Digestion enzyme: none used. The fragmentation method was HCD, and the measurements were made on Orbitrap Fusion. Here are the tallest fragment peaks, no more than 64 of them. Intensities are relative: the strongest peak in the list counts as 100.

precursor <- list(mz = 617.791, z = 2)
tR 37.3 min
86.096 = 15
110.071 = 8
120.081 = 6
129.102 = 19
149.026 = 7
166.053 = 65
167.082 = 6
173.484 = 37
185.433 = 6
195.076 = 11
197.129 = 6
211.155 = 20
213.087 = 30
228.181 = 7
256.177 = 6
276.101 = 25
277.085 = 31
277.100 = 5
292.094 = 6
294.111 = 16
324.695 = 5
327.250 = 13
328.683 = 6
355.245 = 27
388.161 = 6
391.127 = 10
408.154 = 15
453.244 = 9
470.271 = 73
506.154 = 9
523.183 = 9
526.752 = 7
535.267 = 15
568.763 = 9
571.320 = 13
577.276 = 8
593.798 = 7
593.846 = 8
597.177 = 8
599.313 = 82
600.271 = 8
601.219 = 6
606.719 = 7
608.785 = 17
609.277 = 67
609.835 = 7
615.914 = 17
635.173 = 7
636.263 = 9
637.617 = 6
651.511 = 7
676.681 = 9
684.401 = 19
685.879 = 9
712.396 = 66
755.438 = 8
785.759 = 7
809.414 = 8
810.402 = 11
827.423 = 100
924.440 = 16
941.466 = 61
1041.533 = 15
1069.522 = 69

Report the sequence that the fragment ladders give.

Given a precursor m/z of 617.791 and a charge of 2+, the neutral mass equals 1233.567 Da.

With water plus a proton (19.018) as the starting point, the y ladder from the C-terminus reads:
y1 166.053: +147.035 = M(+15.99)
y2 294.111: +128.058 = Q
y3 408.154: +114.043 = N
y4 523.183: +115.029 = D
y5 636.263: +113.080 = L/I
Spacing between the final y ion and MH+: 598.31 = an unread stretch

b series, read from the N-terminus, beginning at a proton (1.007):
b2 256.177: +255.170 = a gap (could be R + V, in either order)
b3 355.245: +99.068 = V
b4 470.271: +115.026 = D
b5 599.313: +129.042 = E
b6 712.396: +113.083 = L/I
b7 827.423: +115.027 = D
b8 941.466: +114.043 = N
b9 1069.522: +128.056 = Q
The gap from the last b ion to the whole peptide (MH+, less water) is 147.04, which corresponds to M(+15.99)

These singly charged ions give only part of the sequence: <gap 255.170>VDELDNQM[Oxidation]. Any L could be I.

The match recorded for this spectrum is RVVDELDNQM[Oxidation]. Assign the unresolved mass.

The gap of 255.170 is RV, calculated 255.170.
Calculated mass 1233.566 Da; observed 1233.567 Da.

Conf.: secure, 99%
Labelled peaks: 166.05 is y1 | 294.11 is y2 | 408.15 is y3 | 523.18 is y4 | 636.26 is y5 | 256.18 is b2 | 355.25 is b3 | 470.27 is b4 | 599.31 is b5 | 712.40 is b6 | 827.42 is b7 | 941.47 is b8 | 1069.52 is b9 | 535.27 is b9++ | 276.10 is y2-H2O | 277.09 is y2-NH3 | 391.13 is y3-NH3 | 506.15 is y4-NH3 | 453.24 is b4-NH3 | 809.41 is b7-H2O | 810.40 is b7-NH3 | 924.44 is b8-NH3 | 526.75 is b9-NH3++ | 228.18 is a2 | 327.25 is a3 | 571.32 is a5 | 684.40 is a6 | 1041.53 is a9 | 608.79 is parent-H2O++ | 609.28 is parent-NH3++ | 86.10 is imm L/I